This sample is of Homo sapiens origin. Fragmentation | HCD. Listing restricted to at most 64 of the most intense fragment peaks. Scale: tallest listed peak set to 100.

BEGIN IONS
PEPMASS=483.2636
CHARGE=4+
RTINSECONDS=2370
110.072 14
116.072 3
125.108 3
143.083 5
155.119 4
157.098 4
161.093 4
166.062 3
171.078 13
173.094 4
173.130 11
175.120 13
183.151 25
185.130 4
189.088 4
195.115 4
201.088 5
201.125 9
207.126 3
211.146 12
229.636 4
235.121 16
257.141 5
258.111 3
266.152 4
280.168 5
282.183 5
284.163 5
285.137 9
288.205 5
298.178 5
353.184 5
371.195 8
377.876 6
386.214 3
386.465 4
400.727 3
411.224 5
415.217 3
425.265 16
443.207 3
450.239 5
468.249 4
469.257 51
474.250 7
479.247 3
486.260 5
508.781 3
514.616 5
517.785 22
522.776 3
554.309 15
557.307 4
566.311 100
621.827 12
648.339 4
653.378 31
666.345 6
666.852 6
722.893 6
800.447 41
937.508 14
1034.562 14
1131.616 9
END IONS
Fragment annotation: y9 2+ 566.31 | y7 2+ 469.26 | y6 800.45 | y5 653.38 | internal-PL-CO 183.15 | y8 2+ 517.79 | y3 425.27 | internal-PH 235.12 | y4 554.31 | H immonium 110.07 | y8 1034.56 | y7 937.51 | y1 175.12 | internal-ST-H2O 171.08 | y10-H2O 2+ 621.83 | internal-PL 211.15 | a2 173.13 | internal-HF 285.14 | b2 201.13 | y9 1131.62 | b4-H2O 371.20 | y12 2+ 722.89 | y11 2+ isotope 666.85 | y9 3+ 377.88 | y11 2+ 666.35 | internal-AE 201.09 | internal-PLA 282.18 | y2 288.21 | y13 3+ 514.62 | internal-SPL-H2O 280.17 | b3-H2O 284.16 | internal-HF-CO 257.14 | internal-SPL 298.18 | internal-PLAE 411.22 | b5 486.26 | b5-H2O 468.25 | y9-H2O 2+ 557.31 | internal-ST-CO 161.09 | internal-AE-CO 173.09 | internal-LA 185.13 | internal-PP 195.12 | internal-ST 189.09 | internal-PPHF 479.25 | y8-H2O 2+ 508.78 | internal-PH-CO 207.13 | y6 2+ 400.73
Top hit: LSTSPLAEPPHFVEHIR [high]
Matched intensity: 89%
Backbone bonds with an ion: 13 of 16
From protein: Protein N-terminal asparagine amidohydrolase (NTAN1, Q96AB6)
Protein's organism: Homo sapiens
Neutral mass: 1929.025 Da